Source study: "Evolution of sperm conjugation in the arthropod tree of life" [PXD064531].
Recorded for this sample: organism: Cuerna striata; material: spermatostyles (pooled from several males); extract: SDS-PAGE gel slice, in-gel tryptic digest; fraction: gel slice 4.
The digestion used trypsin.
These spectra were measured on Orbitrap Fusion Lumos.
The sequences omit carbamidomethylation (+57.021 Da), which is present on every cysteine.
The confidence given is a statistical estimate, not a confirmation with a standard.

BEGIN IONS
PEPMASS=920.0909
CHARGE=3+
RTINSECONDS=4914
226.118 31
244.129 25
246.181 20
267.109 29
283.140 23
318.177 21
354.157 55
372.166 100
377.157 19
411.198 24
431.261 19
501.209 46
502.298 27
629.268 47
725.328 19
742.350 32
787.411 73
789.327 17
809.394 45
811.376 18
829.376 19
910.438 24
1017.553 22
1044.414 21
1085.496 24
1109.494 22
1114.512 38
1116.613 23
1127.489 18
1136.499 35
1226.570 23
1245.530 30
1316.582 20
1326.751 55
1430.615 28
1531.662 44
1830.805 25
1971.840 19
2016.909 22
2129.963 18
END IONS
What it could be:
1) AYHEQLSVGEITNACFEPANQMVK + a sodium ion in place of a proton (+21.982 Da) (site open) (0.90)
From protein: Tubulin alpha chain (g.28695, A0A1B6G7P2); Precursor neutral mass: 2757.251 Da
Peak labels:
372.166 → b3
787.411 → y7
354.157 → b3-H2O
629.268 → b5
501.209 → b4
1531.662 → y13
1114.512 → b10
742.350 → b6
226.118 → internal-SVG-H2O
1245.530 → y10
267.109 → internal-HE
1430.615 → y12
1830.805 → y16
244.129 → internal-SVG
411.198 → internal-PANQ
910.438 → b8-H2O
1085.496 → y9
283.140 → internal-PAN
2016.909 → y18
246.181 → y2
1316.582 → y11
829.376 → b7
725.328 → b6-NH3
1971.840 → b17
1127.489 → b20++
811.376 → b7-H2O